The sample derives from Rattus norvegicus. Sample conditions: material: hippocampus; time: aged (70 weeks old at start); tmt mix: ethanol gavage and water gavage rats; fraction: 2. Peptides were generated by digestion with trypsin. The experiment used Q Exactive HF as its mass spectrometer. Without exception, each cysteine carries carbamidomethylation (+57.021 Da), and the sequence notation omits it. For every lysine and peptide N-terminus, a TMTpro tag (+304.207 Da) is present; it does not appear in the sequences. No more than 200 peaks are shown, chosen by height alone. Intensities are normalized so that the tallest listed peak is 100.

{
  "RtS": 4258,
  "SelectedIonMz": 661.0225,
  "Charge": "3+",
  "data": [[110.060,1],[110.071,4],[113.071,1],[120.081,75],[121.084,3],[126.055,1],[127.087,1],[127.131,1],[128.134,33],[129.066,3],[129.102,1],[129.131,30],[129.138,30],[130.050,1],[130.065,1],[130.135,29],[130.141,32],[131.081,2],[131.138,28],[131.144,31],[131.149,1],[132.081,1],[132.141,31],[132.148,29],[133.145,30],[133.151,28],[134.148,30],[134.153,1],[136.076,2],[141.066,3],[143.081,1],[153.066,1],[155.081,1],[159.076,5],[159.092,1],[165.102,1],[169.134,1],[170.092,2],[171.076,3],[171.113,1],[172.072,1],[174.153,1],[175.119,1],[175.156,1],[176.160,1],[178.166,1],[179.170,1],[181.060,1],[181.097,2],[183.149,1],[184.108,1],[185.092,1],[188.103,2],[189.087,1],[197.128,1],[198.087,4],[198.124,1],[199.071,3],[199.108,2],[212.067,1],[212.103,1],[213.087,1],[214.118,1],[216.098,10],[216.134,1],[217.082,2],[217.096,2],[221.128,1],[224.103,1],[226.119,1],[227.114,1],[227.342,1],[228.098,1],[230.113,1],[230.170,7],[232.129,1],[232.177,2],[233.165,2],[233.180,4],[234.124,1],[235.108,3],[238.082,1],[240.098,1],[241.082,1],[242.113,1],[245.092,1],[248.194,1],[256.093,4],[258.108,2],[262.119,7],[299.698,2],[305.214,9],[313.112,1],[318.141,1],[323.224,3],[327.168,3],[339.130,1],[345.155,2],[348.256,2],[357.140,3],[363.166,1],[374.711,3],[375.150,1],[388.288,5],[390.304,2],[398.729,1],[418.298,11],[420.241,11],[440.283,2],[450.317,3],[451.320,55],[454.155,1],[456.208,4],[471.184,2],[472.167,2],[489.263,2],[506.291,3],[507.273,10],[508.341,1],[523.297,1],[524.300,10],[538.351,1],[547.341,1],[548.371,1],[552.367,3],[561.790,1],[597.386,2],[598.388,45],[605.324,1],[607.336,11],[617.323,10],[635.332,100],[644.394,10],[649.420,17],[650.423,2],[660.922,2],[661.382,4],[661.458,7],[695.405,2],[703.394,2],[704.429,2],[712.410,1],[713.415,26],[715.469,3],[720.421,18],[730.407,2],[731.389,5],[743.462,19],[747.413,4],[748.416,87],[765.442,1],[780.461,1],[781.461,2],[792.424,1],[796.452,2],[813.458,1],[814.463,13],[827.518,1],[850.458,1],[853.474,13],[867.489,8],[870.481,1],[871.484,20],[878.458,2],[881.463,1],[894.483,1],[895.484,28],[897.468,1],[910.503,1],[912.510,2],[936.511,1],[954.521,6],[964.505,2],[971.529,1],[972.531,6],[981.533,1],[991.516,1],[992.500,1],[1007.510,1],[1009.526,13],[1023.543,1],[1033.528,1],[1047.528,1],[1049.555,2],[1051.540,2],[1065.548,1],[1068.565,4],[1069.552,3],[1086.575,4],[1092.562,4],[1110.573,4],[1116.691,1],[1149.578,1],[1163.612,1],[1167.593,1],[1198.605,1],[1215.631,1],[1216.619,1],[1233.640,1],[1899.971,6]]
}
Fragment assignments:
120.081 → immonium F
121.084 → immonium F 13C
127.131 → tag reporter
128.134 → tag reporter
129.131 → tag reporter
129.138 → tag reporter
130.135 → tag reporter
130.141 → tag reporter
131.081 → TG-CO internal
131.138 → tag reporter
131.144 → tag reporter
131.149 → tag reporter
132.141 → tag reporter
132.148 → tag reporter
133.145 → tag reporter
133.151 → tag reporter
134.148 → tag reporter
134.153 → tag reporter
141.066 → TG-H2O internal
159.076 → TG internal
188.103 → SQ-CO internal
189.087 → TD-CO internal
198.087 → SQ-H2O internal
199.071 → TD-H2O internal
216.098 → SQ internal
217.082 → TD internal
234.124 → FN-CO internal
262.119 → FN internal
299.698 → y(2)(2+)
305.214 → intact tag
345.155 → FNT-H2O internal
363.166 → FNT internal
375.150 → TGTD internal
398.729 → y(4)-H2O(2+)
420.241 → b(1)
451.320 → y(1)
489.263 → b(2)-H2O
507.273 → b(2)
598.388 → y(2)
607.336 → a(3)
617.323 → y(8)(2+)
635.332 → b(3)
695.405 → y(3)-H2O
713.415 → y(3)
720.421 → a(4)
730.407 → b(4)-H2O
731.389 → b(4)-NH3
748.416 → b(4)
796.452 → y(4)-H2O
814.463 → y(4)
853.474 → y(5)-H2O
867.489 → a(5)
871.484 → y(5)
878.458 → b(5)-NH3
895.484 → b(5)
954.521 → y(6)-H2O
972.531 → y(6)
981.533 → a(6)
991.516 → b(6)-H2O
992.500 → b(6)-NH3
1009.526 → b(6)
1068.565 → y(7)-H2O
1069.552 → y(7)-NH3
1086.575 → y(7)
1092.562 → b(7)-H2O
1110.573 → b(7)
1149.578 → b(8)-H2O
1167.593 → b(8)
1215.631 → y(8)-H2O
1216.619 → y(8)-NH3
1233.640 → y(8)
Rank 1: DSQLFNTGTDFK
Confidence: very high, 99%
Calculated mass: 1980.0450 Da; Explained intensity: 80%; Bond coverage: 11 of 11; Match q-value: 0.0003; From protein: Similar to CG31653-PA, isoform CRA_a (Bltp3b, A6IFS5); Position in protein: 1359-1370; Organism: Rattus norvegicus; Order not fixed by the main ion series: none
Another precursor seems to contribute: LPEVPTQEMPTK (3+, m/z 660.04): y(2) 552.367, b(3) 644.394, y(3) 649.420, b(4) 743.462, y(4) 780.461